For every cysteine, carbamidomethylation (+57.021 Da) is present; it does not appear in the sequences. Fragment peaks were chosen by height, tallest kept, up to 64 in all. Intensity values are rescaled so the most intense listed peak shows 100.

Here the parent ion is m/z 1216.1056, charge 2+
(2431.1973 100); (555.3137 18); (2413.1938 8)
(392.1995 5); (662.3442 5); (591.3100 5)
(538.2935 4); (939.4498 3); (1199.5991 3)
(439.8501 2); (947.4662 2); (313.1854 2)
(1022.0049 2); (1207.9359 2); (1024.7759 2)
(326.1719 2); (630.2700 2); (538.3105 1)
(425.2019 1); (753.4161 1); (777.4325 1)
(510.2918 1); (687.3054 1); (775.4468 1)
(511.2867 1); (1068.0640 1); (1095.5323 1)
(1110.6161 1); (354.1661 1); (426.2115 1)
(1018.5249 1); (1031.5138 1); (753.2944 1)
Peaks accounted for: 354.1661 (b3-NH3) | 425.2019 (b4-NH3) | 538.2935 (b5-NH3) | 555.3137 (b5) | 591.3100 (y5) | 630.2700 (internal PTTSEN) | 662.3442 (y6) | 753.4161 (b7) | 1018.5249 (y10) | 1022.0049 (y21-H2O(2+)) | 1095.5323 (y22(2+)) | 2431.1973 (p)
Peptide call: QIEALPTTSENGTAAGDIASLSER [90%]
Modifications: none | Elemental formula: C100H167N29O41 | Share of listed intensity explained: 77% | Cleavages seen: 6 of 23 | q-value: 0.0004 | Protein: Phage-related protein (BruAb1_1862, Q57B10) | Precursor neutral mass: 2430.197 Da

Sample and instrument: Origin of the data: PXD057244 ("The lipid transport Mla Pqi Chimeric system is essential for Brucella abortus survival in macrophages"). Taxonomy: Brucella abortus. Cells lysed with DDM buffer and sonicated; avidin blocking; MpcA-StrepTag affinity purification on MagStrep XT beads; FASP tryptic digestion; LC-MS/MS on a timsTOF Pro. Conditions of this sample: material: cell lysate; extract: Strep-tag affinity pull-down of MpcA (MagStrep XT beads). Proteolysis was carried out with trypsin. Measured on timsTOF Pro.